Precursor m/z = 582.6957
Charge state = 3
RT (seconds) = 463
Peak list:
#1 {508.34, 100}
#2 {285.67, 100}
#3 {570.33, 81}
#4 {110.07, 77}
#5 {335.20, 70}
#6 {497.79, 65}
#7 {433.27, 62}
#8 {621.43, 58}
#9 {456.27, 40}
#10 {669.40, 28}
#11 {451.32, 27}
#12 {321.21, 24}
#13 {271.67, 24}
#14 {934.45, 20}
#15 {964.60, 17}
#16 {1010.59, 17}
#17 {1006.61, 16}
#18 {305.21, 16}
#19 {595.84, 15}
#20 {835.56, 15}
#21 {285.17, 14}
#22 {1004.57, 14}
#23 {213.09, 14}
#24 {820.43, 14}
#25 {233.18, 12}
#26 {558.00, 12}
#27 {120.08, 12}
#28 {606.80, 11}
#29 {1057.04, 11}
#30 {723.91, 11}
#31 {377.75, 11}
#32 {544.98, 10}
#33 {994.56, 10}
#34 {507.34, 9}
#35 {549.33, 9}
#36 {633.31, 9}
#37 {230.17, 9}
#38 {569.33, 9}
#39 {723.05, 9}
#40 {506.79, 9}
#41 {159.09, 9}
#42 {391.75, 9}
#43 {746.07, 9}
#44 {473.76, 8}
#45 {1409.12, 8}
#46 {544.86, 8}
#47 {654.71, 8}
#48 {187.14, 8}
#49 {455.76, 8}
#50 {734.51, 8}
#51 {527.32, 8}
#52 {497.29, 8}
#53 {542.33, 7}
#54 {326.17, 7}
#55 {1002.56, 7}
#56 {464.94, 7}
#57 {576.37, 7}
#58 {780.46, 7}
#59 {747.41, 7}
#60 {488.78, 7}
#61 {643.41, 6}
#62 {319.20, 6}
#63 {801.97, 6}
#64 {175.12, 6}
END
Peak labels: 110.07: immonium H, 285.67: b2 2+, 305.21: cleaved tag, 335.20: b3 2+, 391.75: b4 2+, 433.27: b1, 451.32: y1, 456.27: b5 2+, 497.79: b6-H2O 2+, 506.79: b6 2+, 508.34: y2, 542.33: a2, 570.33: b2, 621.43: y3, 669.40: b3, 734.51: y4, 835.56: y5, 964.60: y6, 994.56: b6-H2O
Peptide: (tmtpro)-QHVIETLIGK(tmtpro) (confidence 99%)
Modified residues: a TMTpro tag on the N-terminus and a TMTpro tag on K10
Formula: C67[13C]14H138N16[15N]4O21
Calculated monoisotopic mass: 1745.0697 Da
Mass error: -2.5 ppm
Matched intensity: 63%
Bond coverage: 9 of 9
Source protein: T-complex protein 1 subunit epsilon (CCT5, P48643)
Position in protein: 504-513
Neutral mass: 1745.065 Da
Peptide ends: one end was not made by the enzyme
Residues whose order the peaks leave open: none

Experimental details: In terms of species, the sample is from Homo sapiens. Sample details: run type: fraction series; material: spinal cord tissue; extract: high-pH reversed-phase peptide fraction; fraction: 23. Cleaved with trypsin. Tandem mass spectra were obtained on Orbitrap Astral by means of HCD fragmentation.